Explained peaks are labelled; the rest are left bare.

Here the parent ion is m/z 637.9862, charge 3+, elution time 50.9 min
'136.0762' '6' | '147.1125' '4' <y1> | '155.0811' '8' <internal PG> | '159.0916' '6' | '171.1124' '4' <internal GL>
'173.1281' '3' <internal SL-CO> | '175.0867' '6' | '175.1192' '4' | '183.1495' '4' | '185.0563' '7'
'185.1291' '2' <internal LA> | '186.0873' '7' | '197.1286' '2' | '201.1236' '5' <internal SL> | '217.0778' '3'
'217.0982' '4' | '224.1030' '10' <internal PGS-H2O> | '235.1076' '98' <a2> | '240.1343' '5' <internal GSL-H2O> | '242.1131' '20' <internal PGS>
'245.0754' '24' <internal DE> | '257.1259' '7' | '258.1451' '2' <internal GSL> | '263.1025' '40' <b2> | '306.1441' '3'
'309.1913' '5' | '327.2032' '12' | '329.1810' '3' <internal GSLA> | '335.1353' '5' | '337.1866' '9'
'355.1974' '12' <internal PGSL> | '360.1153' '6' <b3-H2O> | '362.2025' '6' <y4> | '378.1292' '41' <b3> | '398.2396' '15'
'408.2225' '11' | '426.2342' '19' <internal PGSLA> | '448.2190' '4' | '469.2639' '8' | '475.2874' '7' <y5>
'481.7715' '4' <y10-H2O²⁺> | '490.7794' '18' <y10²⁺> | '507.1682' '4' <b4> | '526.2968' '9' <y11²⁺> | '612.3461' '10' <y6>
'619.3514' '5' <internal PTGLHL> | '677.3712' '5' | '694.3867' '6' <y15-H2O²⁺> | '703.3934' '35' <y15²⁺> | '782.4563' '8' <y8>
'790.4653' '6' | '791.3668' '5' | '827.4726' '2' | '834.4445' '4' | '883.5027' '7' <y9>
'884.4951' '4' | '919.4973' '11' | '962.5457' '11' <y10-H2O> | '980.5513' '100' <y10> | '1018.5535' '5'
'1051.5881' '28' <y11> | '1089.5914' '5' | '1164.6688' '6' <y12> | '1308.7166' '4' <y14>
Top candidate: DFDEPGSLAPTGLHLGGTK, 0.99
Formula: C84H130N22O29
Mass error: -0.3 ppm
Explained intensity: 77%
Bonds covered: 13 of 18
Measured neutral mass: 1910.937 Da
Order taken from the database: D1-F2, G6-S7, G12-L13, G16-T18

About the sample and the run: Cleaved with trypsin. MS/MS acquired on Q Exactive HF.